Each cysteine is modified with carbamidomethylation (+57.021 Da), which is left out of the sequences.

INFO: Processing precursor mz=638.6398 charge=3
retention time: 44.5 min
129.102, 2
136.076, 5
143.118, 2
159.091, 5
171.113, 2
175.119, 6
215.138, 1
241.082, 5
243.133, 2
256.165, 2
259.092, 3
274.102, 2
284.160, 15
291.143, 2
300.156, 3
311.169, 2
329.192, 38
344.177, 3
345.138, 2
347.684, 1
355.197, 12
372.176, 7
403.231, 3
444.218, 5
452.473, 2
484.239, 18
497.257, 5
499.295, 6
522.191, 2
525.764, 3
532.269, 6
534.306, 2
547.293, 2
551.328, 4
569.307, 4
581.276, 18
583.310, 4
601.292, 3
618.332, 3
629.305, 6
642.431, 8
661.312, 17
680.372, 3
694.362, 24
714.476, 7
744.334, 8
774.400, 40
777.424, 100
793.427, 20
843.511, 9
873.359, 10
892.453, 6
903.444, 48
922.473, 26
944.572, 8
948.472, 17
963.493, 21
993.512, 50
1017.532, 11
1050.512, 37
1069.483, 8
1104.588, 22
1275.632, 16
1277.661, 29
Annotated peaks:
m/z 175.119: y1
m/z 551.328: y4
m/z 680.372: y5
m/z 777.424: y6
m/z 892.453: y7
m/z 963.493: y8
m/z 1050.512: y9
m/z 525.764: y9++
m/z 522.191: b4
m/z 534.306: y4-NH3
m/z 274.102: int(SAD)
m/z 345.138: int(DTAG)
m/z 136.076: imm. Y
m/z 159.091: imm. W
Peptide: YGWDTAGLSADPETFKR, 99%
Modifications: none
Theoretical neutral mass: 1912.8955 Da
Backbone bonds with an ion: 8 of 16
Order not shown by the fragments: Y1-D4, T5-L8, T14-K16

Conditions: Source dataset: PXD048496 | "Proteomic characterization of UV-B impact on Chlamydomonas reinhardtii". Species sampled: Chlamydomonas reinhardtii. Conditions of this sample: material: cells, membrane-enriched pellet; treatment: UV-B; time: 16 h; medium: High Salt Medium. The peptides result from digestion with trypsin. The measurements were made on Q Exactive HF.